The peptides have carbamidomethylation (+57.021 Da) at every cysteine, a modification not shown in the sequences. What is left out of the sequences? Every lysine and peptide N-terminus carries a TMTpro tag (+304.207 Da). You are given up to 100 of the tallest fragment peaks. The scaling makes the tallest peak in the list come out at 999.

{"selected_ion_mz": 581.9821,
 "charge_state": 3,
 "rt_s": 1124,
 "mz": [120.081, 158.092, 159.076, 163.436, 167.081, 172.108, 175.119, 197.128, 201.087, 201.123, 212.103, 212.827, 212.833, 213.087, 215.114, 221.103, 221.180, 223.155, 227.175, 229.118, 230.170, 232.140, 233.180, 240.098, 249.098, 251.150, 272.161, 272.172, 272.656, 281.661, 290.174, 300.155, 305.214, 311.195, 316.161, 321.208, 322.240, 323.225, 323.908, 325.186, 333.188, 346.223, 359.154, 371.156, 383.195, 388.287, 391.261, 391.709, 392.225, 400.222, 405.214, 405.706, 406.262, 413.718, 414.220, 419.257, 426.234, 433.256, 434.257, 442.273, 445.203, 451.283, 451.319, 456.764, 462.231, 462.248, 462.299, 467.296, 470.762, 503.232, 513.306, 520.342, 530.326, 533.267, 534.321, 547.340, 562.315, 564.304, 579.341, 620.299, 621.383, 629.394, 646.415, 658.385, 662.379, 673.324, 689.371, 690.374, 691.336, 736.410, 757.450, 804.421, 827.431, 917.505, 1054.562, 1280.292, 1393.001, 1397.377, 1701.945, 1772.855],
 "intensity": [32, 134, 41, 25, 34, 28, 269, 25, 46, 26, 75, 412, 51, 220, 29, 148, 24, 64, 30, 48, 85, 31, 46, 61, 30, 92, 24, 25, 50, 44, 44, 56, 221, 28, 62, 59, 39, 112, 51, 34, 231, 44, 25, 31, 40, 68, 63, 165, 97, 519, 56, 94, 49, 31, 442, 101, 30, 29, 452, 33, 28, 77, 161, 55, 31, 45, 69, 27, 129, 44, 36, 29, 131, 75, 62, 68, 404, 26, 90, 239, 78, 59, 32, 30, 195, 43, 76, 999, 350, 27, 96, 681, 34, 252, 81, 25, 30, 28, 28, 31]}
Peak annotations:
ion	m/z
y1	175.119
y2	232.140
y3	333.188
y4	462.231
y5	533.267
y6	620.299
y7	691.336
y8	804.421
y9	917.505
y10	1054.562
b1	434.257
b2	562.315
b3	690.374
b4	827.431
b4(2+)	414.220
b5(2+)	470.762
y1-17	158.092
y2-17	215.114
y3-17	316.161
y4-17	445.203
y7-18	673.324
b4-18(2+)	405.214
b4-17(2+)	405.706
b5-17(2+)	462.248
a1	406.262
a2	534.321
a3	662.379
internal AS	159.076
internal AE	201.087
internal HL-28	223.155
internal LL	227.175
internal HL	251.150
internal LAS	272.161
internal ASAE	359.154
tag ion	305.214
Putative IDs:
#1 EQQHLLASAETGR - very strong
Modifications: only the fixed ones; Chemical formula: C67[13C]7H123N21[15N]2O25; Explained intensity: 57%; Bond coverage: 12 of 12; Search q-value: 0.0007; Protein match: Spectrin beta chain, non-erythrocytic 2 (Sptbn2, Q9QWN8); Location: 659-671; Neutral mass: 1742.924 Da; Stretches of unproven order: none

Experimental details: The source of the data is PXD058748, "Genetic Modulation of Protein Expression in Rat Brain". Sample source (organism): Rattus norvegicus. The sample: material: whole brain. The protease here was trypsin. Instrument used: Orbitrap Fusion. Fragmentation used: HCD.